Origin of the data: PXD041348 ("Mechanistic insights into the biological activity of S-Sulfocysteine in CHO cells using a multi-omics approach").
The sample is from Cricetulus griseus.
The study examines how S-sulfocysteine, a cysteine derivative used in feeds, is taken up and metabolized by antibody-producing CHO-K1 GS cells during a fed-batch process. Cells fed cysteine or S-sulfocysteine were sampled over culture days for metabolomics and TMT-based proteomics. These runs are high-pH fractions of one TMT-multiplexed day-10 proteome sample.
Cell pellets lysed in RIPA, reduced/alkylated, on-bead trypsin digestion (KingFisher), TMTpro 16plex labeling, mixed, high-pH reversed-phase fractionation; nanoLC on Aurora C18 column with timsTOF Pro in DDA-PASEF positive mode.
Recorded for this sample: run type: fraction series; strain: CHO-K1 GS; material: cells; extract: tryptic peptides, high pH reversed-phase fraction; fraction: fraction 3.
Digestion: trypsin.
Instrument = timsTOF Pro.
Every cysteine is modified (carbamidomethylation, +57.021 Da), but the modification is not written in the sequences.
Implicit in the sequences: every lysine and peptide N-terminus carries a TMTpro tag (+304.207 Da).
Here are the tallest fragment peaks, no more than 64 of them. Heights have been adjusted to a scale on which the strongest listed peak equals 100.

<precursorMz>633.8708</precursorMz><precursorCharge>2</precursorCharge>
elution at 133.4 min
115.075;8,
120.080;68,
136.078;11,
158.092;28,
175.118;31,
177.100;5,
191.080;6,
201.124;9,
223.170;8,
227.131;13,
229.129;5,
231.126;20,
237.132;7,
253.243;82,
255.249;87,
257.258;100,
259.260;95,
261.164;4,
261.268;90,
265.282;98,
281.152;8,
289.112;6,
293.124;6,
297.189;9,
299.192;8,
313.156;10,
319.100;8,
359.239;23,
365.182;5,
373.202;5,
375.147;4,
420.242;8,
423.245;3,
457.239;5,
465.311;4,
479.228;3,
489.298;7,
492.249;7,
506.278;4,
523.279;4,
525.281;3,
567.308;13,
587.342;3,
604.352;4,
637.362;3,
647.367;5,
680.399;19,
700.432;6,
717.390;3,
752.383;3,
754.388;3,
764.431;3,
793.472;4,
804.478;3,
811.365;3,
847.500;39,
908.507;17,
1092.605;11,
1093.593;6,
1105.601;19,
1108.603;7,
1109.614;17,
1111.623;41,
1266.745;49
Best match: DFLLDIAR 0.99
Modifications: only the fixed ones
Theoretical neutral mass: 1265.7304 Da
Neutral mass: 1265.727 Da
Order not shown by the fragments: I6-A7
Peaks accounted for:
- immonium F, 120.080
- y1-NH3, 158.092
- y1, 175.118
- y2-NH3, 229.129
- y3, 359.239
- b1, 420.242
- y4-NH3, 457.239
- b2, 567.308
- y5, 587.342
- b3, 680.399
- y6, 700.432
- b4, 793.472
- y7, 847.500
- b5, 908.507
- b7, 1092.605